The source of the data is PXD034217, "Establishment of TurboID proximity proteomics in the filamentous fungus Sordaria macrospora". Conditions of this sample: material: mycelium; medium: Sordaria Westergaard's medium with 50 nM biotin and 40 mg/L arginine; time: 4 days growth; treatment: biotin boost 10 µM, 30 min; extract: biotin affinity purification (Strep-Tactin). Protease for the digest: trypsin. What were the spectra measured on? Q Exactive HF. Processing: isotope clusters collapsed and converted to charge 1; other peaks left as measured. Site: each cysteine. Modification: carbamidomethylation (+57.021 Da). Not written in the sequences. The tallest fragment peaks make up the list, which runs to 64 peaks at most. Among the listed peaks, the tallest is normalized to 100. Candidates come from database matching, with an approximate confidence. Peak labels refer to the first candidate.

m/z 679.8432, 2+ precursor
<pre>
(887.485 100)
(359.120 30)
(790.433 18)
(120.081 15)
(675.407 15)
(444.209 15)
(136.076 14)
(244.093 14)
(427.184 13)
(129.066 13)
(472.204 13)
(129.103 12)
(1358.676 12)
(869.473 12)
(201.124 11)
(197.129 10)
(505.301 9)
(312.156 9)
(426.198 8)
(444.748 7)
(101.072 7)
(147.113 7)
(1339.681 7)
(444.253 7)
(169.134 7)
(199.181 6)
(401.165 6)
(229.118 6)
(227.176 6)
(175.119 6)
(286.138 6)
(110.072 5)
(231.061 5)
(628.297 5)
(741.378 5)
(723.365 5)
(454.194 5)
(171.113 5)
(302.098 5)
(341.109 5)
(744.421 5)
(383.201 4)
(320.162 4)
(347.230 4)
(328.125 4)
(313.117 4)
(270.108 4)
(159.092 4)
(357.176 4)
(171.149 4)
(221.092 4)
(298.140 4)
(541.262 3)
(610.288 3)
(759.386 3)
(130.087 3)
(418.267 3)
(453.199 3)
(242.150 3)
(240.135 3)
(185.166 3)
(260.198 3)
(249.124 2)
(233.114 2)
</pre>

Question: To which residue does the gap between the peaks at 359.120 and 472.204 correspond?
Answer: Gap: 113.084 | Match: leucine or isoleucine (L/I) | Residue mass: 113.084

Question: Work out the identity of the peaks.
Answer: 101.072 -> a2 | 129.066 -> b2 | 129.103 -> y1-H2O | 130.087 -> y1-NH3 | 147.113 -> y1 | 171.113 -> internal GI | 201.124 -> internal IS | 229.118 -> internal DL | 231.061 -> internal DD | 244.093 -> b3 | 260.198 -> y2 | 270.108 -> internal PN(deam)G | 286.138 -> internal N(deam)GI | 302.098 -> internal ADD | 341.109 -> b4-H2O | 347.230 -> y3 | 359.120 -> b4 | 418.267 -> y4 | 444.209 -> a5 | 454.194 -> b5-H2O | 472.204 -> b5 | 505.301 -> y5 | 541.262 -> internal PN(deam)GISA | 675.407 -> y7 | 790.433 -> y8 | 869.473 -> y9-H2O | 887.485 -> y9 | 1358.676 -> precursor

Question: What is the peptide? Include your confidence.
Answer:
#1 GADDLPN(deam)GISASIK (high, 99%)

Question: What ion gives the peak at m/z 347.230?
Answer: It is y3 at m/z 347.230: the last 3 residues (SIK), charge 1+.

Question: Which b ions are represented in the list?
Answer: b2, b3, b4 and b5.